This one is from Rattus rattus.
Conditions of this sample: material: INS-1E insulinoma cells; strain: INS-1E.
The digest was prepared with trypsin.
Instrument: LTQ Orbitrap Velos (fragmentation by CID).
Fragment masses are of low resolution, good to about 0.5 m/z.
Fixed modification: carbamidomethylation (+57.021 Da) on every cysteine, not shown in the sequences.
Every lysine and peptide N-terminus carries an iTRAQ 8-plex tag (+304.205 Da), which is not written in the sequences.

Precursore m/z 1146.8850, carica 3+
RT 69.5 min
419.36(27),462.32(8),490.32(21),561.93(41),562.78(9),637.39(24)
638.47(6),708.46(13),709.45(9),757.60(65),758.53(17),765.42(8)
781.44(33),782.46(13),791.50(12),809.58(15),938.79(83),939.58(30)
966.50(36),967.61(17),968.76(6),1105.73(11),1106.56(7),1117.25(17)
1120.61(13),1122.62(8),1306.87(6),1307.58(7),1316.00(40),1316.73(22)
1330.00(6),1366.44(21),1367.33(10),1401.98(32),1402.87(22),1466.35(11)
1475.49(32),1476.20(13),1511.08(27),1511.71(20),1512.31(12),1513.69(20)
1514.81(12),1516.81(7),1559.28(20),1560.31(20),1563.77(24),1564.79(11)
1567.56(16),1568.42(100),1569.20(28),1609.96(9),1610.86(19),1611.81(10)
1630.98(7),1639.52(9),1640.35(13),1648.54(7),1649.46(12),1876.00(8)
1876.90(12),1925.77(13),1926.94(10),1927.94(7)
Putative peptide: NAFATPTISLQDSCDYLDRGQPTSSFSR (prob. 0.90)
Elemental formula: C140[13C]7H228N41[15N]O51S
Intensity explained: 57%
Neutral mass: 3437.633 Da
Order not fixed by the main ion series: P6-I8, S9-D12, S13-D15, Y16-D18, G20-Q21, P22-R28
Assignments: y_16^2 at 938.79, y_13^2 at 757.60, y_10^2 at 561.93, y_23^2 at 1316.00, y_9 at 966.50, y_7 at 781.44, y_25^2 at 1401.98, y_26^2 at 1475.49, b_1 at 419.36, y_27^2 at 1511.08, b_3 at 637.39, b_12 at 1563.77, b_2 at 490.32, y_24^2 at 1366.44, y_13 at 1513.69, y_9 13C at 967.61, b_5 at 809.58, b_4 at 708.46, b_8 at 1120.61, y_7 13C at 782.46, y_13 13C at 1514.81, b_5-H2O at 791.50, y_16 13C at 1876.90, b_12 13C at 1564.79, y_26-H2O^2 at 1466.35, y_16 at 1876.00, a_2 at 462.32, y_10 at 1122.62, y_23-H2O^2 at 1306.87, b_21^2 at 1330.00, b_3 13C at 638.47